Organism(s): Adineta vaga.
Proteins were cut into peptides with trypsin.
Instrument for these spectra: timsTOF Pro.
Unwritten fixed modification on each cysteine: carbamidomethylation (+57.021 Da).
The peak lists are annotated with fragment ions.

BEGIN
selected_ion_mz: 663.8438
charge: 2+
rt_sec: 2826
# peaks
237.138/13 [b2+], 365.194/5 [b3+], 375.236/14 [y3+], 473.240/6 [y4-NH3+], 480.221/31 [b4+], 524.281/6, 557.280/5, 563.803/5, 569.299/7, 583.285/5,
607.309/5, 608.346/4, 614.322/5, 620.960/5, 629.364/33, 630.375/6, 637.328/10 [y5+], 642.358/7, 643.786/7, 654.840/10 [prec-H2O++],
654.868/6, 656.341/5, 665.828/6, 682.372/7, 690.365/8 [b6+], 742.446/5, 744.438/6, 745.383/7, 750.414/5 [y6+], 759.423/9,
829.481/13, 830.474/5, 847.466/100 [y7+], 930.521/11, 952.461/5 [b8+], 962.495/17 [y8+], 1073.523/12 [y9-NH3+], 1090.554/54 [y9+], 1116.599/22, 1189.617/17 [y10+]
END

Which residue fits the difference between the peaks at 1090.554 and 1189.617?
The separation is 99.063, consistent with valine (V) at residue mass 99.068.

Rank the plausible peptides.
  HVQDPIFDSLR - 99%

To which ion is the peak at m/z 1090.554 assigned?
The peak at m/z 1090.554 belongs to y9+, i.e. the last 9 residues (QDPIFDSLR), charge 1+.

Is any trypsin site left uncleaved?
No missed sites.